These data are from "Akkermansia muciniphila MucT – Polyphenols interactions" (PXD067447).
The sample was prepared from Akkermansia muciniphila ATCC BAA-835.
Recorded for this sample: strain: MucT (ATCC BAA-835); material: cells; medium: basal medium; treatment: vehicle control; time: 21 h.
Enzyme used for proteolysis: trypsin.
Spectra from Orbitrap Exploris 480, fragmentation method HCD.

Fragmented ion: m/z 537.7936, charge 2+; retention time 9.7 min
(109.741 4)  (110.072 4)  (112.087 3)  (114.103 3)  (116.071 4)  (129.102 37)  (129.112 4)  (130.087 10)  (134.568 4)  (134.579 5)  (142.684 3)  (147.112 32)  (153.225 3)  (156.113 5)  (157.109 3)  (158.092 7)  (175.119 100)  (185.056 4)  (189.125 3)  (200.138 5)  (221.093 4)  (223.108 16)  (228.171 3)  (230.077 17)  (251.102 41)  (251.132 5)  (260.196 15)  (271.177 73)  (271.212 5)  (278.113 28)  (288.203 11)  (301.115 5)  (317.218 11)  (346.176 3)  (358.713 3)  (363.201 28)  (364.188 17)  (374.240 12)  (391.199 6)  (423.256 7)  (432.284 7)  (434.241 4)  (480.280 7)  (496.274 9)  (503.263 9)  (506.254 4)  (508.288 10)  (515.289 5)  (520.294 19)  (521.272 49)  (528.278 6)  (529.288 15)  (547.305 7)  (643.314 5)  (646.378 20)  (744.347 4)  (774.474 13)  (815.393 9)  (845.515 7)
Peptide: DNAKVDTAIK
ID confidence: very high
Other candidates: none
Mods: none | Chemical formula: C45H79N13O17 | Calculated monoisotopic mass: 1073.5717 Da | Error: +0.9 ppm | Matched intensity: 29% | Backbone bonds with an ion: 9 of 9 | Protein: Tetratricopeptide TPR_2 repeat protein (Amuc_0544, B2UP12) | Protein positions: 877-886 | Precursor neutral mass: 1073.573 Da | Stretches of unproven order: none
Labelled peaks:
| m/z | ion |
|---|---|
| 129.102 | y1-H2O+ |
| 147.112 | y1+ |
| 646.378 | y6+ |
| 230.077 | b2+ |
| 260.196 | y2+ |
| 529.288 | precursor-NH3++ |
| 774.474 | y7+ |
| 130.087 | y1-NH3+ |
| 815.393 | b8+ |
| 480.280 | y9++ |
| 423.256 | y8++ |
| 547.305 | y5+ |
| 432.284 | y4+ |
| 845.515 | y8+ |
| 528.278 | b5+ |
| 301.115 | b3+ |
| 643.314 | b6+ |
| 744.347 | b7+ |